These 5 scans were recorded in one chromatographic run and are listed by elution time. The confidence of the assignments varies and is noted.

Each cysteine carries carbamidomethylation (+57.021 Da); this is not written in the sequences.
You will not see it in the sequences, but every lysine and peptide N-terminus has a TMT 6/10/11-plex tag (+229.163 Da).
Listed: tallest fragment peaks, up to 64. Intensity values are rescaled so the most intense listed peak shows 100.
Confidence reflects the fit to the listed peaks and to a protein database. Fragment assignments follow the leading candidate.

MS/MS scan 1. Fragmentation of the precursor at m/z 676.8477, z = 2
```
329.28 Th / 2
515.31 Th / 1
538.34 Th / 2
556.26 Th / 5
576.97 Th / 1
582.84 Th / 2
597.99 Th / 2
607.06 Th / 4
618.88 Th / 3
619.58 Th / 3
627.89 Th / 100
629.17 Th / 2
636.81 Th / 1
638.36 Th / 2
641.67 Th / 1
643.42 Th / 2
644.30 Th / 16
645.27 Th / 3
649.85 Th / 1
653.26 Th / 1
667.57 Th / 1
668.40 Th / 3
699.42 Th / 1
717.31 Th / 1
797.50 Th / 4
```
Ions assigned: none
Possible sequences: unknown

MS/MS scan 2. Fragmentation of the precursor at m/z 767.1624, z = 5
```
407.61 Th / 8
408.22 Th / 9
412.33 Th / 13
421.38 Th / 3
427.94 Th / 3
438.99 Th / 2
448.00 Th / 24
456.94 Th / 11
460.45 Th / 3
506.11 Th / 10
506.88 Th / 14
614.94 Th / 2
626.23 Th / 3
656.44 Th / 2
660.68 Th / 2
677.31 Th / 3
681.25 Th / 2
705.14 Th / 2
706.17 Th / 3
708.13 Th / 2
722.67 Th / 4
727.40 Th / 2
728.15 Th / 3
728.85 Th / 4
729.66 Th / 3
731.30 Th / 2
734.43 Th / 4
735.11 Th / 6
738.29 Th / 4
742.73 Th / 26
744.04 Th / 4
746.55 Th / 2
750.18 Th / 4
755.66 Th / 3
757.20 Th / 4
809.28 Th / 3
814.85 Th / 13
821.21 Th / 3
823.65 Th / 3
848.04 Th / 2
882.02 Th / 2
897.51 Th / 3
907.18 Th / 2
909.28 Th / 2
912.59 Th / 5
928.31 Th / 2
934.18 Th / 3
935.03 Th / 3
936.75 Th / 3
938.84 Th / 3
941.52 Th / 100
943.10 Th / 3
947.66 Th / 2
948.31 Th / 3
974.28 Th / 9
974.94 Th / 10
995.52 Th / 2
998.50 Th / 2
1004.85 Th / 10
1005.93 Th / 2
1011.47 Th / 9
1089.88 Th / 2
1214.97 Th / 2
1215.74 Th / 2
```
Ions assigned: none
Possible sequences: unassigned

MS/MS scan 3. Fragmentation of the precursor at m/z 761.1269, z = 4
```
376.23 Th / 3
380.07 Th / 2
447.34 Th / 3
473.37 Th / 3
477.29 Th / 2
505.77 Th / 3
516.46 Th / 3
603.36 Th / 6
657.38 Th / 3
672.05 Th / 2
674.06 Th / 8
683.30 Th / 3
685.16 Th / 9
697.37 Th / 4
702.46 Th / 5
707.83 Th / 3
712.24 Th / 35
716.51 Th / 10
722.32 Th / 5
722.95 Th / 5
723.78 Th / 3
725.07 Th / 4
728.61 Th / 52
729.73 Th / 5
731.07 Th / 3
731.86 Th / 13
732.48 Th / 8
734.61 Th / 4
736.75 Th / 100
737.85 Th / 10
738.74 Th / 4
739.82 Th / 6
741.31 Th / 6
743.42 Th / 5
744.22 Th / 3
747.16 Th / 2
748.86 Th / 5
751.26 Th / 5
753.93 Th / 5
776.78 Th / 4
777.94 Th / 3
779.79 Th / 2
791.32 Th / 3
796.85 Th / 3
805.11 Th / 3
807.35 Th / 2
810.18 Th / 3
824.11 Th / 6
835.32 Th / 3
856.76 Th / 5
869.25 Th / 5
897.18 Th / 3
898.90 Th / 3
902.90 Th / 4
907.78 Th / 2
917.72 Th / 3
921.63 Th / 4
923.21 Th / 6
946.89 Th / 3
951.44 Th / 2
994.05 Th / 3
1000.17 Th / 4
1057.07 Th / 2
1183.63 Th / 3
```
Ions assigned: none
Possible sequences: unidentified

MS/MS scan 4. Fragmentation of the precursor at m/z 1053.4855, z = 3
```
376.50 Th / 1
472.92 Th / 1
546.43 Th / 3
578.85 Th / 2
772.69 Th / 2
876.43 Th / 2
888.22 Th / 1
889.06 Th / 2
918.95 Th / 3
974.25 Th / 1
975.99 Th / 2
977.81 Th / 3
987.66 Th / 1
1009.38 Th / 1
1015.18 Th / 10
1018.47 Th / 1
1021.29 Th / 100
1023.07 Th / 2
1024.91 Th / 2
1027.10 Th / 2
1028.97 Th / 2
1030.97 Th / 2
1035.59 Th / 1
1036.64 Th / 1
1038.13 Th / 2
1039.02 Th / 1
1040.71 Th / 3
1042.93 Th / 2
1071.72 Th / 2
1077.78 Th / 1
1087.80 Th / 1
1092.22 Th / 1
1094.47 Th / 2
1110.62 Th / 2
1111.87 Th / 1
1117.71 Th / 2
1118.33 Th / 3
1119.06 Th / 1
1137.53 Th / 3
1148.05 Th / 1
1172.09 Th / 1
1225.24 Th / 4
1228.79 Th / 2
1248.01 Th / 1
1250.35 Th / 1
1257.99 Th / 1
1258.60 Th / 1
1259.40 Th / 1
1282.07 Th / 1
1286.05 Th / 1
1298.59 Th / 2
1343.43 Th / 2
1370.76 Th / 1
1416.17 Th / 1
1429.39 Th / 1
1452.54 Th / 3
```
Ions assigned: none
Possible sequences: none found

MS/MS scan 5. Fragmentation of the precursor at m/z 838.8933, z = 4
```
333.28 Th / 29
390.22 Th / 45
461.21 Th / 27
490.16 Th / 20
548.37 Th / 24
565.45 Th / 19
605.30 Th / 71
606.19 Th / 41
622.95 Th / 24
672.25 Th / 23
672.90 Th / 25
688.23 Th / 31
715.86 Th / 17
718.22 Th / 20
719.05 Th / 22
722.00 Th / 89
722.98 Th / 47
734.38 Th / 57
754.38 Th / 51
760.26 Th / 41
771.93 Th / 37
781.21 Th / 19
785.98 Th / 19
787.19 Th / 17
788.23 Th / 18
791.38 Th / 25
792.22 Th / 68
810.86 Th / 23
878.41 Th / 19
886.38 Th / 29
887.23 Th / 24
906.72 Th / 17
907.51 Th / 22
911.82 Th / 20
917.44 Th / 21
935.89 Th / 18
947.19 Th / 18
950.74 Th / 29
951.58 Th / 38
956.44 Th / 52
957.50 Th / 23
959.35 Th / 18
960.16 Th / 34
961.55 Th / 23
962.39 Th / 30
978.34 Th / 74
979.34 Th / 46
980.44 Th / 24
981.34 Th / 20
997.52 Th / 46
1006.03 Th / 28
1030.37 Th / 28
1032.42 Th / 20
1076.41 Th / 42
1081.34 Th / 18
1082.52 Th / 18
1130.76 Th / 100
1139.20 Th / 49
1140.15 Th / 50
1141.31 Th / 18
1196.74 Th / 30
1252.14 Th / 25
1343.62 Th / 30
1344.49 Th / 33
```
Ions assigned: none
Possible sequences: none found

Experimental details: Sample origin: Mus musculus. Recorded for this sample: material: striatum; treatment: L-DOPA; extract: phosphopeptide enrichment (Fe-NTA). The digest was prepared with trypsin. For these measurements the instrument was Orbitrap Fusion and fragmentation was done by CID. The fragment scans are low resolution (about ±0.5 m/z).